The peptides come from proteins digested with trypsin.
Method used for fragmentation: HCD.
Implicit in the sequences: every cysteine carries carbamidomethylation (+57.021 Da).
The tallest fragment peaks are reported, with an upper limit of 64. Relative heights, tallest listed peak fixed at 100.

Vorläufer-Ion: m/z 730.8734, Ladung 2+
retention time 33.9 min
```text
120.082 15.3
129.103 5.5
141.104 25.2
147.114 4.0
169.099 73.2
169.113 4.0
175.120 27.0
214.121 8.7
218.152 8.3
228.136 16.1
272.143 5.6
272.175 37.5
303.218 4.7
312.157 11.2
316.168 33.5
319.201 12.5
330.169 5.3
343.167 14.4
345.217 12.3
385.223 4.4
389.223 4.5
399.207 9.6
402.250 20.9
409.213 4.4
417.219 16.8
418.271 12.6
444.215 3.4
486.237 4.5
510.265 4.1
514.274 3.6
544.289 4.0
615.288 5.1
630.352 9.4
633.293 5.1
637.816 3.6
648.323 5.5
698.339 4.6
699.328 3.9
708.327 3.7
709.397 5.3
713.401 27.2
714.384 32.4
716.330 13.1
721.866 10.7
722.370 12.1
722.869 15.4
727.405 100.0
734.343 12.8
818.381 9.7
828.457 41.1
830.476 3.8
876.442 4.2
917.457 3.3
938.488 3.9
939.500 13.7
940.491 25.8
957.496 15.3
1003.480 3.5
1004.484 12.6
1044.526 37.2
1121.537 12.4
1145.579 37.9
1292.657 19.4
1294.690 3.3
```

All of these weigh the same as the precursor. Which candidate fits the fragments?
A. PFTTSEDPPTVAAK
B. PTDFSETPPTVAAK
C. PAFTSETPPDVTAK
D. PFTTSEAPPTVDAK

C. Matching the b and y ions to the spectrum gives 2 for A, 2 for B, 16 for C and 5 for D.

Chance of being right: 99%
Annotation: 147.114 y1, 218.152 y2, 319.201 y3, 418.271 y4, 630.352 y6, 727.405 y7, 828.457 y8, 957.496 y9, 1044.526 y10, 1145.579 y11, 1292.657 y12, 169.099 b2, 316.168 b3, 417.219 b4, 633.293 b6, 734.343 b7, 129.103 y1-H2O, 709.397 y7-H2O, 399.207 b4-H2O, 486.237 b5-H2O, 615.288 b6-H2O, 716.330 b7-H2O, 141.104 a2, 389.223 a4, 721.866 p-H2O 2+, 312.157 internal PDV, 409.213 internal PPDV, 510.265 internal PPDVT, 120.082 imm(F), 722.370 p-H2O 2+ isotope, 722.869 p-H2O 2+ 2nd isotope